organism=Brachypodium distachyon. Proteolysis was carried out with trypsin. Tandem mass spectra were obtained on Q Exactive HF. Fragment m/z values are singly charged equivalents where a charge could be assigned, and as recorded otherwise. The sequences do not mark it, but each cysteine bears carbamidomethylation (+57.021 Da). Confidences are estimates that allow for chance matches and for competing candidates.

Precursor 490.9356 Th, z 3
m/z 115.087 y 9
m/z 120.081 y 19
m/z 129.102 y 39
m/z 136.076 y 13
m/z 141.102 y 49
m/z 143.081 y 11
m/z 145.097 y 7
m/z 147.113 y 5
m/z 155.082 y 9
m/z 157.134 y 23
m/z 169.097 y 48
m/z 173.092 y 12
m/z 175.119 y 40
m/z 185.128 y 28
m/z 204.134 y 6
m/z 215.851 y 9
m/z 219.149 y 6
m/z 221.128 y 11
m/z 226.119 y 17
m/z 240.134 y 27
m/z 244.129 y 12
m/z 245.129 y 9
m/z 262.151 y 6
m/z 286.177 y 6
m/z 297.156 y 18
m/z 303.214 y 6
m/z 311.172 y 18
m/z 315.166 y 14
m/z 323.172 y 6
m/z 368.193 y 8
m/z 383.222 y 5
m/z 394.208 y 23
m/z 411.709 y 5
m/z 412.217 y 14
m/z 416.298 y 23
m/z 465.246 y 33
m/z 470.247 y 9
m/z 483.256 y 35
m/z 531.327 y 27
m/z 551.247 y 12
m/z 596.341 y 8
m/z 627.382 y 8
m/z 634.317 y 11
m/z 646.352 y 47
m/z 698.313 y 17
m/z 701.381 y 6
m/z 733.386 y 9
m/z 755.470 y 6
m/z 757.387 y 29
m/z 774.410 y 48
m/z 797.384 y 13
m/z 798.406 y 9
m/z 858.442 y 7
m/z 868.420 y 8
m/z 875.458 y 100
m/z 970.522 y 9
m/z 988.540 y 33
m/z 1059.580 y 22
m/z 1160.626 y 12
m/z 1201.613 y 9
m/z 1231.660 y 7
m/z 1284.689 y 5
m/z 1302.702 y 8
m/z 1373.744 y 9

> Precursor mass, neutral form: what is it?
1469.785 Da, i.e. (m/z − 1.00728) × 3.

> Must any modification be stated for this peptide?
No.

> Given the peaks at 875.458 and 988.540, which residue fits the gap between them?
They sit 113.082 apart, and that matches leucine or isoleucine (L/I) (residue mass 113.084).

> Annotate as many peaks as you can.
- 175.119: y1 +R
- 303.214: y2 +K
- 416.298: y3 +L
- 531.327: y4 +D
- 646.352: y5 +D
- 774.410: y6 +Q
- 875.458: y7 +T
- 988.540: y8 +L
- 1059.580: y9 +A
- 1160.626: y10 +T
- 1231.660: y11 +A
- 1302.702: y12 +A
- 1373.744: y13 +A
- 169.097: b2 +PA
- 240.134: b3 +A
- 311.172: b4 +A
- 412.217: b5 +T
- 483.256: b6 +A
- 596.341: b7 +L
- 315.166: y5-NH3^2+
- 757.387: y6-NH3
- 1284.689: y12-H2O
- 394.208: b5-H2O
- 465.246: b6-H2O
- 141.102: a2
- 115.087: int AA-CO
- 143.081: int AA
- 145.097: int AT-CO
- 155.082: int AT-H2O
- 157.134: int AL-CO
- 173.092: int AT
- 185.128: int AL
- 226.119: int AAT-H2O
- 244.129: int AAT
- 286.177: int TAL

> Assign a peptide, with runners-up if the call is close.
* PAAATALTQDDLKR, 0.99

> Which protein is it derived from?
ribose-5-phosphate isomerase (LOC100840549, I1H368), residues 40 to 53.

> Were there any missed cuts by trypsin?
1: after K13.